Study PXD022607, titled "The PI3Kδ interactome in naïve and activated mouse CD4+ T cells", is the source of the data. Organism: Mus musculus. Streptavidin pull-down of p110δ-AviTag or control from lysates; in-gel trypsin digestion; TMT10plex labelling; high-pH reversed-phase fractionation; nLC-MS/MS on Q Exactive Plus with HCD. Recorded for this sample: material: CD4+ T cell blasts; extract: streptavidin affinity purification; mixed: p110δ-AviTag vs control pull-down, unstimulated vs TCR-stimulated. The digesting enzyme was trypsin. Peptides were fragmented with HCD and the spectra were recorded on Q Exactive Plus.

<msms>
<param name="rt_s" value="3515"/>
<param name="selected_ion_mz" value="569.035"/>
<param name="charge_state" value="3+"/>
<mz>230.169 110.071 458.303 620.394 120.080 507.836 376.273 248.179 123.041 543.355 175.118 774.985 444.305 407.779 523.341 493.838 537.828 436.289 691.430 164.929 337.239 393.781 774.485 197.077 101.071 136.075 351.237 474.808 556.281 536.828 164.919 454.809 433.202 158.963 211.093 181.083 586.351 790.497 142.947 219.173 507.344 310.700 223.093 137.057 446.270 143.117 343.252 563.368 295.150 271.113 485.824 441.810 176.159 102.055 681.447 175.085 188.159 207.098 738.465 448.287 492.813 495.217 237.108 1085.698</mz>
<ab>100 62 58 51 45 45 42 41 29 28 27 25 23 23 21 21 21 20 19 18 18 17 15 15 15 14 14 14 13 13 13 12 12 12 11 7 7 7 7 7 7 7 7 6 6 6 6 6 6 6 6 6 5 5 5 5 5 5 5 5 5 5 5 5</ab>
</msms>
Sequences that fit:
1. [TMT6plex]-NK[TMT6plex]LTVAPFK[TMT6plex], 99%
PTMs: a TMT 6/10/11-plex tag on the N-terminus, a TMT 6/10/11-plex tag on K2 and a TMT 6/10/11-plex tag on K9
Monoisotopic mass: 1704.0907 Da
Explained intensity: 43%
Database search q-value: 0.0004
Source protein: Lamina-associated polypeptide 2, isoforms alpha/zeta (Tmpo, Q61033)
Species: Mus musculus
Precursor neutral mass: 1704.083 Da
Residues whose order the peaks leave open: none
Peak identities: y1 (376.27), y2 (523.34), y3 (620.39), y3^2 (310.70), y4 (691.43), y5 (790.50), y8^2 (681.45), b2^2 (351.24), b3^2 (407.78), b4^2 (458.30), b5^2 (507.84), b6 (1085.70), b6^2 (543.36), imm(F) (120.08), cleaved tag (230.17)